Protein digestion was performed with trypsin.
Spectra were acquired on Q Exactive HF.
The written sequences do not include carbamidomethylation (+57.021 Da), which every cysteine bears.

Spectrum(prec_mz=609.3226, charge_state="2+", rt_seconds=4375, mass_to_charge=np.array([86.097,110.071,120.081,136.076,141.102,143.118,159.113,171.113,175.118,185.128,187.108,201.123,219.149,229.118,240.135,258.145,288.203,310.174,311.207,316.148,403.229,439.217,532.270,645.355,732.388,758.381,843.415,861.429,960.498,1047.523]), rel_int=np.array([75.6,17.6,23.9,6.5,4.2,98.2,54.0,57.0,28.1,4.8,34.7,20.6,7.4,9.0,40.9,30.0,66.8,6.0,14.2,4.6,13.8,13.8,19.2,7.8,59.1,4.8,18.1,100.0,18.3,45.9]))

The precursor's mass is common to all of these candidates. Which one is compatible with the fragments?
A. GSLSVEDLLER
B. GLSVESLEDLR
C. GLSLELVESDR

B, sequence GLSVESLEDLR. Per candidate, the matched b and y ions number 4 for A, 11 for B and 5 for C.

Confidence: 99%
Peaks accounted for: 86.097: imm L/I; 143.118: a(2); 159.113: int. SV-28; 171.113: b(2); 175.118: y(1); 187.108: int. SV; 201.123: int. LS; 229.118: int. VE; 240.135: b(3)-18; 258.145: b(3); 288.203: y(2); 316.148: int. SVE; 403.229: y(3); 532.270: y(4); 645.355: y(5); 732.388: y(6); 843.415: y(7)-18; 861.429: y(7); 960.498: y(8); 1047.523: y(9)